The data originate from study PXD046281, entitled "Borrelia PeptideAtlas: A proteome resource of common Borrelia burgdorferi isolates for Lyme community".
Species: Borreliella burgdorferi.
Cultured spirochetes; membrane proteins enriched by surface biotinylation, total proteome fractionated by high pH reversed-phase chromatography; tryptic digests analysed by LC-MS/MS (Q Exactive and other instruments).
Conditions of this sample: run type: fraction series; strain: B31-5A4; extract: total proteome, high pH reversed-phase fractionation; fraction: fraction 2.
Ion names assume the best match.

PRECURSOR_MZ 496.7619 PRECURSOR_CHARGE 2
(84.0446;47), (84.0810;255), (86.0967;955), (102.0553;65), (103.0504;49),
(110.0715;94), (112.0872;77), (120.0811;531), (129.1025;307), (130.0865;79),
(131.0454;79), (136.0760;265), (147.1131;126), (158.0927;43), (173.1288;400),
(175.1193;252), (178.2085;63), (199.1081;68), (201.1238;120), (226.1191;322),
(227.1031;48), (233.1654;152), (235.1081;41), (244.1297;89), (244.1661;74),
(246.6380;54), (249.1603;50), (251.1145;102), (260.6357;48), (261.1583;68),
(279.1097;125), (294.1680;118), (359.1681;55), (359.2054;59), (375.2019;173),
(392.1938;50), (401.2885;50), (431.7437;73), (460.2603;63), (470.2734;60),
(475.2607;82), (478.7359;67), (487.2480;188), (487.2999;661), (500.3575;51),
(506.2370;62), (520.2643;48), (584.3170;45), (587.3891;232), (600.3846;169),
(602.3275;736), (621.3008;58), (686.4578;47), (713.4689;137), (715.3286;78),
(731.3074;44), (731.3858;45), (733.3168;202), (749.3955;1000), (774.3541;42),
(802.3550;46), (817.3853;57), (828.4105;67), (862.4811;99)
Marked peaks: immonium K-NH3 (84.08), immonium F (120.08), y1-H2O (129.10), y1-NH3 (130.09), y1 (147.11), b2-H2O (226.12), b2-NH3 (227.10), b2 (244.13), y2 (244.17), internal DKN(+0.98) (359.17), y3 (359.21), y6++ (375.20), y4-NH3 (470.27), y4 (487.30), b4 (506.24), y5-H2O (584.32), y5 (602.33), y6-H2O (731.39), y6 (749.40), b7-H2O (828.41)
Top hit: KN(+0.98)FDKN(+0.98)PK
Conf.: 80%
Runners-up: N(+0.98)KFDKN(+0.98)PK (5%); KNFDKN(+0.98)PK as its M+1 isotope (5%)
Measured neutral mass: 991.509 Da